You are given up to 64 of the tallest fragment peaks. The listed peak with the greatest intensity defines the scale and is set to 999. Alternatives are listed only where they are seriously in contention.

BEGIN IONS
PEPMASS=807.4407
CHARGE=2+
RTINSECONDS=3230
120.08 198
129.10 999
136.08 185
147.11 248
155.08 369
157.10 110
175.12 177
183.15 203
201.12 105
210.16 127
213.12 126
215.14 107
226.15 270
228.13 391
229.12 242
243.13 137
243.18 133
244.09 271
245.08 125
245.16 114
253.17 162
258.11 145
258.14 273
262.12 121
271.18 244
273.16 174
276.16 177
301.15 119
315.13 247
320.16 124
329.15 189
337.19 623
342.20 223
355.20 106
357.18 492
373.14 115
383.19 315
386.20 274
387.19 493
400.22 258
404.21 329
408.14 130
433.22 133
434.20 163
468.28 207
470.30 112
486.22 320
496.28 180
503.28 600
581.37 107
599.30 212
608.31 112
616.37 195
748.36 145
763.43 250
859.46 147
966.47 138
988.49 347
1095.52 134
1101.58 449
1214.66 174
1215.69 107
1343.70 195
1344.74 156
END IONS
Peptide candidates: {"[Carbamyl]-KVEILENEIVQEK": "99%"}
Modifications: carbamylation on the N-terminus
Chemical formula: C70H120N18O25
Explained intensity: 50%
Backbone bonds with an ion: 10 of 12
Source protein: Girdin (CCDC88A, Q3V6T2)
Position in protein: 506-518
Organism: Homo sapiens
Observed mass: 1612.867 Da
Order not shown by the fragments: K1-V2, N7-E8
Annotation: {"y1-H2O": 129.10, "y1": 147.11, "a2": 243.18, "b2-H2O": 253.17, "y2-H2O": 258.14, "b2": 271.18, "y2": 276.16, "int. VEI": 342.20, "int. LEN": 357.18, "int. ENE": 373.14, "b3-NH3": 383.19, "y3-H2O": 386.20, "y3-NH3": 387.19, "b3": 400.22, "y3": 404.21, "int. LENE": 486.22, "b4-NH3": 496.28, "y4": 503.28, "y5": 616.37, "y7": 859.46, "y8": 988.49, "y9": 1101.58, "y10": 1214.66, "y11": 1343.70}

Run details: The biological material was derived from Homo sapiens. Sample conditions: clinical group: histologically normal; time: adult; material: monocytes; extract: basic reversed-phase peptide fractionation; method: basic reversed-phase fractionation, LTQ Orbitrap Elite; fraction: 21. Enzyme: trypsin. Fragmentation technique: HCD.